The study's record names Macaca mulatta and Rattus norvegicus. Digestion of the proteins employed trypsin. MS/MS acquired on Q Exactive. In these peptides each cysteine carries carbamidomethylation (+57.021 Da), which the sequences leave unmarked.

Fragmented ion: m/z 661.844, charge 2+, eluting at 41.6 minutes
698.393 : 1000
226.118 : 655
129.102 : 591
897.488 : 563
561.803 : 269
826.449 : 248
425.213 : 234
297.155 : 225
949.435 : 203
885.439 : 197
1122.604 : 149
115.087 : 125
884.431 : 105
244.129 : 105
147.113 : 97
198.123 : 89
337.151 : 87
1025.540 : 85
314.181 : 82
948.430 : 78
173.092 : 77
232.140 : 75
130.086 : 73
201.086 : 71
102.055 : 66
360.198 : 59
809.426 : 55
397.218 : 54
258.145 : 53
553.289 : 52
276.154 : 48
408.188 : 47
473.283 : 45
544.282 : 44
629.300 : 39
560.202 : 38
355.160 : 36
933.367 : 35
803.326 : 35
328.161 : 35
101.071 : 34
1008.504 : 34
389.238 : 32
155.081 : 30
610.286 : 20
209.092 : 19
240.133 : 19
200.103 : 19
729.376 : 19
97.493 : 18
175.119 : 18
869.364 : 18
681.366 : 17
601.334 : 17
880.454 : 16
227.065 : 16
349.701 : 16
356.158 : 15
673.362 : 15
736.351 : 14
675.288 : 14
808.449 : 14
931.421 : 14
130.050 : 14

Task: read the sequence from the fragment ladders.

In neutral form, the 2+ precursor at m/z 661.844 has a mass of 1321.673 Da.

y ions read from the C-terminal end; the starting point is water plus a proton (19.018):
y1 175.119: +156.101 = R
y2 232.140: +57.021 = G
y3 360.198: +128.058 = Q
y4 473.283: +113.085 = L/I
y5 601.334: +128.051 = Q
y6 698.393: +97.059 = P
y7 826.449: +128.056 = Q
y8 897.488: +71.039 = A
y9 1025.540: +128.052 = Q
y10 1122.604: +97.064 = P
Between the last y ion and the whole peptide (MH+): 200.08 = maybe A + E; order not shown

So far the sequence reads <200.08>PQAQPQLQGR, with masses in place of the unread parts. Each L may be isoleucine.

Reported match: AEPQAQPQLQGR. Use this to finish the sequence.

200.08: AE, 200.080 by calculation
Calculated mass 1321.674 Da; observed 1321.673 Da.

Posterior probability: 99%
Fragment matches:
y1 175.119
y2 232.140
y3 360.198
y4 473.283
y5 601.334
y6 698.393
y6(2+) 349.701
y7 826.449
y8 897.488
y9 1025.540
y10 1122.604
y10(2+) 561.803
b2 201.086
y6-17 681.366
y7-17 809.426
y8-17 880.454
y10-17(2+) 553.289
b4-18 408.188
a2 173.092
PQ-28 internal 198.123
QA internal 200.103
PQ internal 226.118
PQA internal 297.155
QAQ internal 328.161
EPQ-18 internal 337.151
EPQ internal 355.160
PQAQ internal 425.213
imm(Q) 101.071
imm(E) 102.055